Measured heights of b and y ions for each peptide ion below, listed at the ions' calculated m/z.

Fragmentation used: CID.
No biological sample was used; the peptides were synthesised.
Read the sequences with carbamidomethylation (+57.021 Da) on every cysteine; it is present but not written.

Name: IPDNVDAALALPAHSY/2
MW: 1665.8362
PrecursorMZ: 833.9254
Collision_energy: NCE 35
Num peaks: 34
269.11 1 y2
326.17 2 b3
406.17 13 y3
436.24 1 y8++
440.21 3 b4
477.21 2 y4
507.27 1 y10++
539.28 9 b5
574.26 100 y5
614.32 1 y12++
654.31 14 b6
671.34 1 y13++
687.35 42 y6
699.87 24 b14++
725.35 4 b7
743.39 19 b15++
758.38 28 y7
777.38 22 y15++
796.38 15 b8
871.47 22 y8
909.47 11 b9
942.50 17 y9
980.50 46 b10
1013.54 17 y10
1093.59 46 b11
1128.57 31 y11
1190.64 1 b12
1227.64 5 y12
1261.68 8 b13
1341.68 4 y13
1398.74 1 b14
1456.71 5 y14
1485.77 1 b15
1553.76 1 y15

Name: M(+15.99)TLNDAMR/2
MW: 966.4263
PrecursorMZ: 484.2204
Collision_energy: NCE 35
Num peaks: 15
175.12 24 y1
249.09 80 b2
303.64 2 y5++
306.16 19 y2
360.18 6 y6++
362.17 27 b3
377.20 32 y3
410.70 4 y7++
492.22 24 y4
591.24 18 b5
606.27 100 y5
662.28 4 b6
719.35 93 y6
793.32 9 b7
820.40 16 y7

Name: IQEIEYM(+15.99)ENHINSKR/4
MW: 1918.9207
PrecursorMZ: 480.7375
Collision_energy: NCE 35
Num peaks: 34
152.11 1 y2++
175.12 3 y1
195.63 2 y3++
242.15 63 b2
252.65 4 y4++
290.16 2 y7+++
309.19 4 y5++
333.18 1 y8+++
371.19 25 b3
377.72 8 y6++
382.19 14 y9+++
390.25 4 y3
434.74 26 y7++
436.54 73 y10+++
479.56 1 y11+++
484.28 4 b4
499.26 37 y8++
504.29 3 y4
517.25 45 y12+++
572.78 100 y9++
582.61 4 b14+++
613.32 26 b5
617.37 2 y5
652.28 3 b10++
654.31 86 y10++
718.83 59 y11++
754.43 1 y6
765.85 1 b12++
775.38 8 y12++
776.38 6 b6
809.36 1 b13++
873.41 1 b14++
923.42 1 b7
1052.46 1 b8

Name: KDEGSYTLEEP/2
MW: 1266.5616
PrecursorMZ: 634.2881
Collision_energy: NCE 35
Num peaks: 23
244.13 1 b2
245.11 7 y2
259.12 2 b5++
373.17 2 b3
374.16 4 y3
391.17 1 b7++
430.19 1 b4
447.71 1 b8++
487.24 6 y4
512.24 5 b9++
517.23 6 b5
576.76 58 b10++
588.29 8 y5
680.29 10 b6
751.35 4 y6
781.34 12 b7
838.38 1 y7
894.42 18 b8
895.40 7 y8
1023.46 41 b9
1024.45 20 y9
1139.47 1 y10
1152.51 100 b10

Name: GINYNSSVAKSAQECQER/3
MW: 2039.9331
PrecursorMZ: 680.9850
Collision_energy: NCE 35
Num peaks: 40
285.16 13 b3
296.63 1 y4++
304.16 2 y2
361.15 1 y5++
425.18 5 y6++
432.22 3 y3
448.22 11 b4
460.70 2 y7++
504.21 2 y8++
517.77 3 b10++
561.28 3 b11++
562.26 10 b5
568.26 17 y9++
592.25 13 y4
596.80 10 b12++
603.78 35 y10++
649.29 6 b6
653.31 12 y11++
660.83 9 b13++
696.83 30 y12++
721.29 16 y5
725.35 6 b14++
736.33 1 b7
740.35 60 y13++
797.37 67 y14++
805.37 2 b15++
835.39 4 b8
849.35 26 y6
878.90 100 y15++
906.43 3 b9
920.39 3 y7
933.92 4 b17++
1007.42 5 y8
1034.53 1 b10
1121.56 1 b11
1135.52 1 y9
1192.60 3 b12
1320.65 1 b13
1392.65 1 y12
1449.70 1 b14

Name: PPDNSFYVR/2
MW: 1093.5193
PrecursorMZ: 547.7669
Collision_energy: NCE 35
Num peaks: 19
175.12 5 y1
195.11 1 b2
274.19 2 y2
310.14 5 b3
336.18 1 y5++
393.20 1 y6++
424.18 3 b4
437.25 7 y3
450.71 1 y7++
499.24 100 y8++
511.21 2 b5
584.32 9 y4
658.28 2 b6
671.35 11 y5
785.39 21 y6
821.35 4 b7
900.42 20 y7
920.41 8 b8
997.47 49 y8

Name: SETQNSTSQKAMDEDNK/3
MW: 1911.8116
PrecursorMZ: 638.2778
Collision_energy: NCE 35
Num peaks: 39
217.08 6 b2
253.12 1 y4++
261.16 5 y2
318.13 2 b3
376.15 1 y6++
376.18 1 y3
411.67 1 y7++
446.19 1 b4
475.72 2 y8++
505.23 5 y4
546.25 2 b10++
560.23 39 b5
581.77 3 b11++
583.26 6 y10++
620.25 17 y5
633.79 1 y11++
647.26 1 b6
647.29 1 b12++
677.30 11 y12++
704.80 3 b13++
734.32 14 y13++
748.31 1 b7
751.29 6 y6
769.33 1 b14++
798.35 11 y14++
822.33 6 y7
826.84 6 b15++
835.34 1 b8
848.88 100 y15++
883.86 2 b16++
913.40 1 y16++
950.42 1 y8
963.40 1 b9
1078.48 1 y9
1091.50 1 b10
1162.53 1 b11
1165.52 1 y10
1293.57 1 b12
1467.64 1 y13

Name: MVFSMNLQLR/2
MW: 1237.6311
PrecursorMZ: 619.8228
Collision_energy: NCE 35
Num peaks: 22
175.12 1 y1
231.12 13 b2
288.20 7 y2
322.20 1 y5++
378.18 8 b3
387.72 1 y6++
416.26 13 y3
431.23 3 y7++
465.22 9 b4
504.77 100 y8++
529.35 12 y4
554.30 6 y9++
596.26 8 b5
643.39 35 y5
710.30 4 b6
774.43 36 y6
823.38 5 b7
861.46 35 y7
951.44 4 b8
1008.53 56 y8
1064.53 4 b9
1107.60 3 y9

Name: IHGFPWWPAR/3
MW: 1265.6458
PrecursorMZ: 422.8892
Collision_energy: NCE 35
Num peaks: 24
172.11 14 y3++
175.12 1 y1
228.12 1 b4++
246.16 3 y2
251.15 1 b2
265.15 18 y4++
276.65 1 b5++
308.17 1 b3
343.21 86 y3
358.19 1 y5++
369.69 52 b6++
406.71 2 y6++
455.24 2 b4
462.73 100 b7++
480.25 1 y7++
508.76 1 y8++
511.26 1 b8++
529.29 28 y4
552.29 2 b5
577.29 1 y9++
715.37 1 y5
738.37 14 b6
812.42 1 y6
924.45 6 b7